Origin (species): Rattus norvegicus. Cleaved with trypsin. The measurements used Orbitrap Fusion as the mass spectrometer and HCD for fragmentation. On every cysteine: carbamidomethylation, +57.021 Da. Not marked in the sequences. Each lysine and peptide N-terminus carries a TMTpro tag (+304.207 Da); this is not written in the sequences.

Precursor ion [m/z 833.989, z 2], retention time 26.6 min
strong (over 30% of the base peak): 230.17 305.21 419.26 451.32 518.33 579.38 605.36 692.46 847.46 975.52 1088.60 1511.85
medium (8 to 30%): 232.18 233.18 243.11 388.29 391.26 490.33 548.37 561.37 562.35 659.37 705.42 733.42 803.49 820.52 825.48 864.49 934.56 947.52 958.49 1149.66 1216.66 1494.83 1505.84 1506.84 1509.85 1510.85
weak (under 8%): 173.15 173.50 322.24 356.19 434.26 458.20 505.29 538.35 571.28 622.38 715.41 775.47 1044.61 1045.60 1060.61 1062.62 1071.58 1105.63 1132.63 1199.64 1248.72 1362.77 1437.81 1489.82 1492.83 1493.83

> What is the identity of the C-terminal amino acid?
Residue: lysine (K).

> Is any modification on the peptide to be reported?
No, nothing to report.

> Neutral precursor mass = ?
Result 1665.963 Da; calc: (m/z − 1.00728) × 2.

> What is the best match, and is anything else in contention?
- NVSQNQLQK (confidence 0.99)

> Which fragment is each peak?
- y1+, 451.32
- y2+, 579.38
- y3+, 692.46
- y4+, 820.52
- y5+, 934.56
- y6+, 1062.62
- y7+, 1149.66
- y8+, 1248.72
- b1+, 419.26
- b2+, 518.33
- b3+, 605.36
- b4+, 733.42
- b5+, 847.46
- b6+, 975.52
- b7+, 1088.60
- b8+, 1216.66
- y2-H2O+, 561.37
- y2-NH3+, 562.35
- y4-NH3+, 803.49
- y6-NH3+, 1045.60
- y7-NH3+, 1132.63
- b4-H2O+, 715.41
- b6-NH3+, 958.49
- b7-NH3+, 1071.58
- b8-NH3+, 1199.64
- a1+, 391.26
- a2+, 490.33
- a4+, 705.42
- a6+, 947.52
- a7+, 1060.61
- precursor-NH3++, 825.48
- QN internal, 243.11
- NQL internal, 356.19
- SQNQ internal, 458.20
- intact tag, 305.21

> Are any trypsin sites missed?
The peptide contains none.

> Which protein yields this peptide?
Mitochondrial poly(A) polymerase (Mtpap, D3ZPN5), residues 510 to 518.